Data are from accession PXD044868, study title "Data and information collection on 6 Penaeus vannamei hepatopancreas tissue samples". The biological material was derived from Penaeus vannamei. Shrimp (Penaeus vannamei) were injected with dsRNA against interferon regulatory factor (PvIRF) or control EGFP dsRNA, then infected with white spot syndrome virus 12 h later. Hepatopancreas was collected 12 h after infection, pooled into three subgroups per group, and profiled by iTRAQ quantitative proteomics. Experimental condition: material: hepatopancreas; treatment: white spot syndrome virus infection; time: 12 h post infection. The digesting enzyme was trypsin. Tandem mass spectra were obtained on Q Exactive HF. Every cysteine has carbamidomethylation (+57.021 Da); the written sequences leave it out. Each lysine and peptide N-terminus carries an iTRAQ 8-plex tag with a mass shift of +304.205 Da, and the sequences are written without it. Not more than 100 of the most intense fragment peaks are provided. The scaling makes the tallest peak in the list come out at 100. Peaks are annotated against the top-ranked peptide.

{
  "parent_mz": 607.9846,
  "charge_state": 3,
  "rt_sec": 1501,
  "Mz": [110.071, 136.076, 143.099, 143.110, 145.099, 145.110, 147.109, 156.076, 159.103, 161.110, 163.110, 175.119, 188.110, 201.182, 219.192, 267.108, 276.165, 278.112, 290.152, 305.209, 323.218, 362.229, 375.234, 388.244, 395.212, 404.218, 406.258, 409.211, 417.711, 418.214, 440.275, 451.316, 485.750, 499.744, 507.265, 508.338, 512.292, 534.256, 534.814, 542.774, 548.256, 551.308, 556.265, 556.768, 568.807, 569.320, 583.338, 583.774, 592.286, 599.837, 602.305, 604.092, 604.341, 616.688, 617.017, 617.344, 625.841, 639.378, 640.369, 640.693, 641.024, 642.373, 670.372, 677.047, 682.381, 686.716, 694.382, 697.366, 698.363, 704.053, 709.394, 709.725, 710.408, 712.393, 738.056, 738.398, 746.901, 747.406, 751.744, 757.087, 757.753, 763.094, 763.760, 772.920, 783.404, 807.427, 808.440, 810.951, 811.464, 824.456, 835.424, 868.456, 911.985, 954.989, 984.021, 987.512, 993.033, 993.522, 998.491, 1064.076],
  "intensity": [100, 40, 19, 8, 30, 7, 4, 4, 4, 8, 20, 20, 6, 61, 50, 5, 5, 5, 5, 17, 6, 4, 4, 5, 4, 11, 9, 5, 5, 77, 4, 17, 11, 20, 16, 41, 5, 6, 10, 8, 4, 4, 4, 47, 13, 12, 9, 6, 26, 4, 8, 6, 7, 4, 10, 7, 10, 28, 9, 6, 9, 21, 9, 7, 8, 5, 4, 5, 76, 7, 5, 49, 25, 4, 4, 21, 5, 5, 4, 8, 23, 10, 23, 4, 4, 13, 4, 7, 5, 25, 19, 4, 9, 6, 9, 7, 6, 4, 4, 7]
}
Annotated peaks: 110.071 [immonium H], 136.076 [immonium Y], 267.108 [int. EH], 278.112 [int. YN], 305.209 [tag ion], 404.218 [y5-NH3 2+], 406.258 [b1], 409.211 [b4-H2O 2+], 418.214 [b4 2+], 451.316 [y1], 485.750 [y6-NH3 2+], 499.744 [b5 2+], 508.338 [y2], 548.256 [b6-NH3 2+], 551.308 [b2-H2O], 556.768 [b6 2+], 569.320 [b2], 583.774 [b7-NH3 2+], 592.286 [b7 2+], 602.305 [parent-NH3 3+], 639.378 [y3], 670.372 [a3], 698.363 [b3], 710.408 [y4], 807.427 [y5-NH3], 824.456 [y5], 835.424 [b4], 987.512 [y6], 998.491 [b5]
Candidate peptides:
1. TYEHYNAMGK (confidence 99%)
PTMs: only the fixed ones
Molecular formula: C67[13C]14H124N20[15N]2O23S
Monoisotopic mass: 1820.9341 Da
Precursor mass error: -1.2 ppm
Matched intensity: 49%
Bond coverage: 9 of 9
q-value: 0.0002
Source protein: NADPH--cytochrome P450 reductase (C7M84_005903, A0A3R7MG60)
Order not shown by the fragments: none